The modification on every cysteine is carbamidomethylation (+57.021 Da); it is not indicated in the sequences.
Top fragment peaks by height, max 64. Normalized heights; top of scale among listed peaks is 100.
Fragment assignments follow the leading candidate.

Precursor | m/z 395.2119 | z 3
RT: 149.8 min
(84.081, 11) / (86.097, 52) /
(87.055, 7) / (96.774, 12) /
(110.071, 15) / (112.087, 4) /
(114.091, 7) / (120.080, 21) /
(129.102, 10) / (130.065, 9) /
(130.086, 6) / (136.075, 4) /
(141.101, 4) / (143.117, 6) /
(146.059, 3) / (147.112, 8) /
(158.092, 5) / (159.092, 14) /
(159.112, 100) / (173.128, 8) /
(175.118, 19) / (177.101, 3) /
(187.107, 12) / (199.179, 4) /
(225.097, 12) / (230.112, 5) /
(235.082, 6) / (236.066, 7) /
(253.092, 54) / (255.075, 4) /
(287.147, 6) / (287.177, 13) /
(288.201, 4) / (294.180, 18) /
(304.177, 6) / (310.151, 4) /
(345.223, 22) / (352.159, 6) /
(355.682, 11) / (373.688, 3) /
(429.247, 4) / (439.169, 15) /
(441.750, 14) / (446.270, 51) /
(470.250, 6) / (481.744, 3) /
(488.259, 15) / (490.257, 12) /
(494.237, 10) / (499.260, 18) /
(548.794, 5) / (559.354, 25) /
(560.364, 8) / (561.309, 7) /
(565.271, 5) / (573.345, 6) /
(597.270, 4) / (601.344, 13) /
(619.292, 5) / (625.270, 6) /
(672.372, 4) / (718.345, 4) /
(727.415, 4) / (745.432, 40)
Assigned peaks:
175.118 y1
288.201 y2
345.223 y3
446.270 y4
559.354 y5
745.432 y6
441.750 y7++
499.260 y8++
548.794 y9++
187.107 b2
625.270 b5
158.092 y1-NH3
429.247 y4-NH3
727.415 y6-H2O
490.257 y8-H2O++
159.112 a2
597.270 a5
225.097 int(DH-CO)
253.092 int(DH)
352.159 int(VDH)
439.169 int(DHW)
86.097 imm. L/I
110.071 imm. H
112.087 imm. R-NH3
159.092 imm. W
Top candidate: SVDHWLTGLR
P(correct): 0.99
Elemental formula: C53H82N16O15; Theoretical neutral mass: 1182.6146 Da; Mass error: -0.6 ppm; Matched intensity: 64%; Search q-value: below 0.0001

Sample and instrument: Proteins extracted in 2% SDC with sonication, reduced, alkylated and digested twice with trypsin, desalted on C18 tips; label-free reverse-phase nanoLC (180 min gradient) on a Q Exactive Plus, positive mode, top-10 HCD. Sample details: organism: Synechococcus; treatment: cyanophage infection. The digest was prepared with trypsin. Fragmentation method: HCD.